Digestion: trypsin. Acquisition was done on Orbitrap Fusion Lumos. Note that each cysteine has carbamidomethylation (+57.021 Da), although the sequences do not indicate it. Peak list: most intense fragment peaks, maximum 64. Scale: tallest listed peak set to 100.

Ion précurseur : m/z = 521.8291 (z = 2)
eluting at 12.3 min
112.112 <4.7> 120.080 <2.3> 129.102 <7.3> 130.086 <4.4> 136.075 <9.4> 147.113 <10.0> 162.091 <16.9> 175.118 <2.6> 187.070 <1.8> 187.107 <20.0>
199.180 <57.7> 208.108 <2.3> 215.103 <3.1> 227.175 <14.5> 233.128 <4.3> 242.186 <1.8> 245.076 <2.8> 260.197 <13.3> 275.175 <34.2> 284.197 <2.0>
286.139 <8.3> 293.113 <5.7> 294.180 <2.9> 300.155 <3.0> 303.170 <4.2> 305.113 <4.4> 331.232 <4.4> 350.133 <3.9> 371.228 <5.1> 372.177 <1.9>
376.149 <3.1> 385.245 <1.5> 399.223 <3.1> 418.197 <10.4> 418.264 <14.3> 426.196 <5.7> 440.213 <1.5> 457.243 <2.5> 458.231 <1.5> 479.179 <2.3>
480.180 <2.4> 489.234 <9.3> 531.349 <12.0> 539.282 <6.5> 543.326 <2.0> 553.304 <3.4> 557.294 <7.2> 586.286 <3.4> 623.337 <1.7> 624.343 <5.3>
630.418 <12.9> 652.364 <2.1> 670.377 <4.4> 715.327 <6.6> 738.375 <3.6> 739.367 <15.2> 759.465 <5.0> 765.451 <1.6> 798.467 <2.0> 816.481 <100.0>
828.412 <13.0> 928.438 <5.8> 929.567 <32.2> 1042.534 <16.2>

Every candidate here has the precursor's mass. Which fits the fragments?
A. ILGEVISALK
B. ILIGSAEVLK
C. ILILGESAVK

The answer is A.

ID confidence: almost certain
Interpreted peaks:
- 147.113: y1
- 260.197: y2
- 331.232: y3
- 418.264: y4
- 531.349: y5
- 630.418: y6
- 759.465: y7
- 816.481: y8
- 929.567: y9
- 227.175: b2
- 284.197: b3
- 129.102: y1-H2O
- 130.086: y1-NH3
- 242.186: y2-H2O
- 371.228: y7-H2O^2+
- 798.467: y8-H2O
- 765.451: b8-H2O
- 199.180: a2
- 187.070: internal-GE
- 286.139: internal-GEV
- 300.155: internal-LGE
- 385.245: internal-ISAL
- 399.223: internal-LGEV